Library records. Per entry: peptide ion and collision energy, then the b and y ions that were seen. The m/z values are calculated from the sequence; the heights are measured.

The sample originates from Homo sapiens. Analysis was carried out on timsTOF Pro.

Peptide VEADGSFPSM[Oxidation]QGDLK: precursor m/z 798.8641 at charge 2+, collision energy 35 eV
* m/z = 229.118 i = 96 id = b2
* m/z = 415.182 i = 100 id = b4
* m/z = 794.371 i = 73 id = y7
* m/z = 891.424 i = 56 id = y8
* m/z = 1038.492 i = 15 id = y9
* m/z = 1297.573 i = 36 id = y12
* m/z = 1337.531 i = 45 id = b13
* m/z = 1368.610 i = 24 id = y13

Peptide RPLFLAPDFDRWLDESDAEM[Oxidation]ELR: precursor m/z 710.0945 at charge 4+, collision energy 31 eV
* m/z = 288.203 i = 15 id = y2
* m/z = 514.314 i = 29 id = b4
* m/z = 564.281 i = 17 id = y4
* m/z = 627.398 i = 50 id = b5
* m/z = 693.324 i = 85 id = y5
* m/z = 698.435 i = 28 id = b6
* m/z = 757.899 i = 64 id = b12^2+
* m/z = 764.361 i = 35 id = y6
* m/z = 871.954 i = 76 id = b14^2+
* m/z = 879.388 i = 100 id = y7
* m/z = 936.476 i = 59 id = b15^2+
* m/z = 966.420 i = 42 id = y8
* m/z = 1070.468 i = 82 id = y17^2+

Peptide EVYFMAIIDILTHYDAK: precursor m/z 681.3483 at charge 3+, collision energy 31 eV
* m/z = 633.299 i = 47 id = y5
* m/z = 651.359 i = 55 id = y11^2+
* m/z = 960.515 i = 100 id = y8
* m/z = 1075.542 i = 36 id = y9
* m/z = 1188.626 i = 23 id = y10
* m/z = 1301.710 i = 43 id = y11

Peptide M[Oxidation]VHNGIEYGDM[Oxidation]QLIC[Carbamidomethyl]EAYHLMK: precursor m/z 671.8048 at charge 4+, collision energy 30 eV
* m/z = 278.121 i = 31 id = b5^2+
* m/z = 334.663 i = 19 id = b6^2+
* m/z = 391.237 i = 18 id = y3
* m/z = 399.184 i = 40 id = b7^2+
* m/z = 498.213 i = 26 id = b4
* m/z = 526.239 i = 46 id = y8^2+
* m/z = 528.296 i = 35 id = y4
* m/z = 555.234 i = 61 id = b5
* m/z = 566.740 i = 59 id = b10^2+
* m/z = 582.781 i = 55 id = y9^2+
* m/z = 639.323 i = 51 id = y10^2+
* m/z = 640.258 i = 56 id = b11^2+
* m/z = 668.318 i = 43 id = b6
* m/z = 691.360 i = 21 id = y5
* m/z = 703.352 i = 36 id = y11^2+
* m/z = 704.287 i = 57 id = b12^2+
* m/z = 762.397 i = 100 id = y6
* m/z = 797.361 i = 41 id = b7
* m/z = 834.383 i = 40 id = y13^2+
* m/z = 862.894 i = 89 id = y14^2+
* m/z = 891.439 i = 28 id = y7
* m/z = 944.426 i = 41 id = y15^2+
* m/z = 960.424 i = 10 id = b8
* m/z = 1008.947 i = 22 id = y16^2+
* m/z = 1017.446 i = 20 id = b9
* m/z = 1051.470 i = 24 id = y8
* m/z = 1132.473 i = 31 id = b10
* m/z = 1164.554 i = 31 id = y9
* m/z = 1277.638 i = 8 id = y10

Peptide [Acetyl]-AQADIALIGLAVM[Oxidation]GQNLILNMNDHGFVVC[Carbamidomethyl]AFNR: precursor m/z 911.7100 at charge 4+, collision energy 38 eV
* m/z = 242.114 i = 40 id = b2
* m/z = 313.151 i = 60 id = b3
* m/z = 428.178 i = 72 id = b4
* m/z = 541.262 i = 37 id = b5
* m/z = 612.299 i = 96 id = b6
* m/z = 667.298 i = 55 id = y5
* m/z = 725.383 i = 28 id = b7
* m/z = 766.366 i = 33 id = y6
* m/z = 865.435 i = 23 id = y7
* m/z = 895.488 i = 20 id = b9
* m/z = 897.414 i = 100 id = y15^2+
* m/z = 1012.503 i = 17 id = y8
* m/z = 1067.520 i = 39 id = y18^2+
* m/z = 1206.584 i = 5 id = y10
* m/z = 1233.577 i = 38 id = y21^2+

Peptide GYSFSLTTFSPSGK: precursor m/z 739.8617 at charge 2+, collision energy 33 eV
* m/z = 308.124 i = 76 id = b3
* m/z = 388.219 i = 53 id = y4
* m/z = 455.193 i = 80 id = b4
* m/z = 475.251 i = 66 id = y5
* m/z = 542.225 i = 97 id = b5
* m/z = 622.320 i = 63 id = y6
* m/z = 655.309 i = 100 id = b6
* m/z = 723.367 i = 63 id = y7
* m/z = 756.356 i = 55 id = b7
* m/z = 824.415 i = 91 id = y8
* m/z = 857.404 i = 62 id = b8
* m/z = 937.499 i = 82 id = y9
* m/z = 1024.531 i = 66 id = y10
* m/z = 1091.504 i = 53 id = b10
* m/z = 1171.599 i = 42 id = y11
* m/z = 1258.631 i = 51 id = y12

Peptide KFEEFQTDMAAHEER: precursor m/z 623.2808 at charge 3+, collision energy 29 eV
* m/z = 276.171 i = 41 id = b2
* m/z = 285.635 i = 41 id = y4^2+
* m/z = 304.162 i = 28 id = y2
* m/z = 321.154 i = 34 id = y5^2+
* m/z = 405.213 i = 19 id = b3
* m/z = 422.193 i = 100 id = y7^2+
* m/z = 433.204 i = 16 id = y3
* m/z = 479.706 i = 29 id = y8^2+
* m/z = 513.232 i = 68 id = b8^2+
* m/z = 530.230 i = 38 id = y9^2+
* m/z = 534.256 i = 68 id = b4
* m/z = 570.263 i = 88 id = y4
* m/z = 594.259 i = 52 id = y10^2+
* m/z = 614.271 i = 24 id = b10^2+
* m/z = 641.300 i = 74 id = y5
* m/z = 667.793 i = 32 id = y11^2+
* m/z = 681.324 i = 39 id = b5
* m/z = 712.337 i = 46 id = y6
* m/z = 718.319 i = 46 id = b12^2+
* m/z = 732.315 i = 28 id = y12^2+
* m/z = 782.840 i = 18 id = b13^2+
* m/z = 796.836 i = 42 id = y13^2+
* m/z = 809.383 i = 29 id = b6
* m/z = 843.378 i = 55 id = y7
* m/z = 847.362 i = 28 id = b14^2+
* m/z = 870.370 i = 57 id = y14^2+
* m/z = 910.430 i = 7 id = b7
* m/z = 958.405 i = 53 id = y8
* m/z = 1025.457 i = 38 id = b8
* m/z = 1059.452 i = 7 id = y9
* m/z = 1156.498 i = 34 id = b9
* m/z = 1187.511 i = 20 id = y10
* m/z = 1227.535 i = 11 id = b10
* m/z = 1298.572 i = 23 id = b11